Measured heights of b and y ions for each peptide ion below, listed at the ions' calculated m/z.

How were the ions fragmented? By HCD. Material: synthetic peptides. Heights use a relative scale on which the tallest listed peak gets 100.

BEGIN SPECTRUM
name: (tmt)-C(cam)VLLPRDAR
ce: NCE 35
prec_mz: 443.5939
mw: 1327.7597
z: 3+
- 175.119 / 21 y1
- 246.156 / 100 y2
- 307.672 / 5 y5²⁺
- 361.183 / 6 y3
- 364.214 / 2 y6²⁺
- 390.201 / 21 b1
- 420.756 / 2 y7²⁺
- 470.290 / 5 y8²⁺
- 484.799 / 7 b6²⁺
- 489.269 / 40 b2
- 542.313 / 66 b7²⁺
- 577.831 / 3 b8²⁺
- 602.353 / 32 b3
- 614.337 / 4 y5
- 715.437 / 7 b4
END SPECTRUM

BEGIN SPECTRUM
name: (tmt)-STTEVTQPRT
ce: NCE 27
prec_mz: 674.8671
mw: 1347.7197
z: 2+
- 317.202 / 31 b1
- 373.219 / 34 y3
- 418.250 / 21 b2
- 501.278 / 14 y4
- 519.298 / 14 b3
- 602.326 / 24 y5
- 615.338 / 83 b9²⁺
- 648.340 / 86 b4
- 701.394 / 69 y6
- 747.409 / 38 b5
- 848.456 / 41 b6
- 931.484 / 21 y8
- 976.515 / 100 b7
- 1032.532 / 38 y9
END SPECTRUM

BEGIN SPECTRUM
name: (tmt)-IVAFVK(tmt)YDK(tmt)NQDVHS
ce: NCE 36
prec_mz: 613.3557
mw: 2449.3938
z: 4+
- 243.109 / 13 y2
- 342.177 / 5 y3
- 343.254 / 3 b1
- 442.323 / 2 b2
- 513.360 / 2 b3
- 558.881 / 4 b6²⁺
- 584.706 / 3 b9³⁺
- 622.720 / 2 b10³⁺
- 660.428 / 3 b4
- 665.406 / 2 b11³⁺
- 697.926 / 6 b8²⁺
- 703.749 / 100 b12³⁺
- 736.771 / 29 b13³⁺
END SPECTRUM

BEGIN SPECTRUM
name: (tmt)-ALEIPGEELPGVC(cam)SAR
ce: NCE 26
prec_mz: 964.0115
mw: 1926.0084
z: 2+
- 175.119 / 6 y1
- 246.156 / 1 y2
- 301.207 / 17 b1
- 333.188 / 2 y3
- 414.291 / 17 b2
- 493.219 / 4 y4
- 543.334 / 64 b3
- 636.306 / 2 y12²⁺
- 649.309 / 1 y6
- 656.418 / 100 b4
- 746.361 / 16 y7
- 753.471 / 3 b5
- 810.492 / 2 b6
- 859.445 / 12 y8
- 939.535 / 7 b7
- 988.488 / 8 y9
- 1068.578 / 9 b8
- 1117.531 / 1 y10
- 1174.552 / 4 y11
- 1181.661 / 14 b9
- 1271.605 / 84 y12
- 1384.689 / 13 y13
- 1434.804 / 2 b12
- 1513.732 / 7 y14
- 1626.816 / 5 y15
END SPECTRUM

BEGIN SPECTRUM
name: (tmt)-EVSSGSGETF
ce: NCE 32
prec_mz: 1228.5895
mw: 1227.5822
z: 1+
- 166.086 / 1 y1
- 267.134 / 3 y2
- 359.213 / 83 b1
- 458.281 / 79 b2
- 545.313 / 61 b3
- 597.251 / 1 y6
- 632.345 / 39 b4
- 684.284 / 2 y7
- 689.367 / 41 b5
- 771.316 / 3 y8
- 776.399 / 42 b6
- 833.420 / 36 b7
- 870.384 / 2 y9
- 962.463 / 100 b8
- 1063.510 / 40 b9
END SPECTRUM

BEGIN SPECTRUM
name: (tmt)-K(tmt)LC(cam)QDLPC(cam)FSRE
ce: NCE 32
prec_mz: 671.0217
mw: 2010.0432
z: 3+
- 148.060 / 2 y1
- 294.218 / 7 b1²⁺
- 304.162 / 1 y2
- 350.760 / 5 b2²⁺
- 391.194 / 2 y3
- 398.176 / 7 y6²⁺
- 430.775 / 9 b3²⁺
- 494.804 / 5 b4²⁺
- 538.262 / 3 y4
- 552.318 / 100 b5²⁺
- 587.428 / 3 b1
- 608.860 / 33 b6²⁺
- 657.386 / 3 b7²⁺
- 698.293 / 4 y5
- 737.402 / 7 b8²⁺
- 795.345 / 21 y6
- 810.936 / 2 b9²⁺
- 854.452 / 2 b10²⁺
- 908.429 / 17 y7
- 1023.456 / 3 y8
- 1103.628 / 2 b5
- 1151.515 / 1 y9
- 1216.712 / 2 b6
- 1311.546 / 1 y10
END SPECTRUM

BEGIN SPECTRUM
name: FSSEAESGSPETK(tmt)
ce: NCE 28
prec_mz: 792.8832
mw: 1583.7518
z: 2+
- 235.108 / 4 b2
- 322.140 / 1 b3
- 376.276 / 10 y1
- 451.182 / 5 b4
- 477.323 / 10 y2
- 522.219 / 8 b5
- 532.277 / 2 y8²⁺
- 567.796 / 2 y9²⁺
- 606.366 / 3 y3
- 651.262 / 7 b6
- 675.833 / 3 y11²⁺
- 703.419 / 100 y4
- 738.294 / 4 b7
- 790.451 / 21 y5
- 795.316 / 3 b8
- 847.472 / 32 y6
- 882.348 / 7 b9
- 934.504 / 41 y7
- 1063.547 / 17 y8
- 1134.584 / 10 y9
- 1263.627 / 1 y10
END SPECTRUM

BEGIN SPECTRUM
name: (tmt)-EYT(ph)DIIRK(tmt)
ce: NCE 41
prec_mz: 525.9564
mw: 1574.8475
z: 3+
- 266.692 / 3 y2²⁺
- 323.234 / 5 y3²⁺
- 359.213 / 16 b1
- 376.276 / 33 y1
- 379.776 / 100 y4²⁺
- 437.290 / 6 y5²⁺
- 522.276 / 5 b2
- 532.377 / 1 y2
- 818.317 / 1 b4
END SPECTRUM

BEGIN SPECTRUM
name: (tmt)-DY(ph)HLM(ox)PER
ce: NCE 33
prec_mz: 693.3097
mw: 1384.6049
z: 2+
- 175.119 / 73 y1
- 345.197 / 37 b1
- 401.214 / 100 y3
- 419.689 / 6 b4²⁺
- 493.206 / 16 b5²⁺
- 548.250 / 15 y4
- 588.227 / 15 b2
- 606.254 / 11 b7²⁺
- 725.286 / 29 b3
- 798.393 / 6 y6
- 838.370 / 46 b4
- 985.405 / 51 b5
- 1041.422 / 12 y7
- 1211.500 / 15 b7
END SPECTRUM

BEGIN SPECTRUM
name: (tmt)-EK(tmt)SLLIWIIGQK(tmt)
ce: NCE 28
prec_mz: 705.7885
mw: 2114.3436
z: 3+
- 337.724 / 3 y4²⁺
- 376.276 / 9 y1
- 394.266 / 1 y5²⁺
- 458.797 / 4 b4²⁺
- 487.305 / 6 y6²⁺
- 504.334 / 12 y2
- 515.339 / 13 b5²⁺
- 561.356 / 57 y3
- 571.881 / 40 b6²⁺
- 664.921 / 60 b7²⁺
- 674.440 / 46 y4
- 700.447 / 12 y10²⁺
- 721.463 / 100 b8²⁺
- 778.005 / 52 b9²⁺
- 787.524 / 15 y5
- 806.516 / 15 b10²⁺
- 870.545 / 4 b11²⁺
- 973.603 / 9 y6
- 1086.687 / 1 y7
- 1142.755 / 3 b6
END SPECTRUM

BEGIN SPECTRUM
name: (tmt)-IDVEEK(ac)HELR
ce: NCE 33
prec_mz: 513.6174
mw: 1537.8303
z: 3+
- 175.119 / 23 y1
- 277.656 / 57 y4²⁺
- 288.203 / 50 y2
- 343.254 / 9 b1
- 362.709 / 48 y5²⁺
- 417.246 / 55 y3
- 427.230 / 15 y6²⁺
- 458.281 / 79 b2
- 491.751 / 4 y7²⁺
- 493.274 / 2 b6²⁺
- 541.285 / 15 y8²⁺
- 554.305 / 100 y4
- 557.350 / 48 b3
- 561.803 / 14 b7²⁺
- 598.799 / 4 y9²⁺
- 626.325 / 19 b8²⁺
- 682.867 / 3 b9²⁺
- 686.392 / 42 b4
- 724.410 / 24 y5
- 815.435 / 29 b5
- 853.453 / 16 y6
- 982.495 / 5 y7
- 985.540 / 15 b6
- 1196.591 / 2 y9
END SPECTRUM

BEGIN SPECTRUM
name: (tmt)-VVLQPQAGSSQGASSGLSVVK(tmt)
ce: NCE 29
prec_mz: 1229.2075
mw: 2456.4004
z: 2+
- 329.239 / 21 b1
- 376.276 / 26 y1
- 428.307 / 26 b2
- 475.344 / 16 y2
- 541.391 / 32 b3
- 661.445 / 11 y4
- 669.450 / 100 b4
- 831.550 / 5 y6
- 894.561 / 11 b6
- 894.986 / 21 y17²⁺
- 918.582 / 5 y7
- 965.598 / 11 b7
- 1005.614 / 11 y8
- 1133.673 / 11 y10
- 1348.763 / 5 y12
- 1492.817 / 16 y14
- 1563.854 / 11 y15
- 1788.965 / 58 y17
- 1917.024 / 5 y18
END SPECTRUM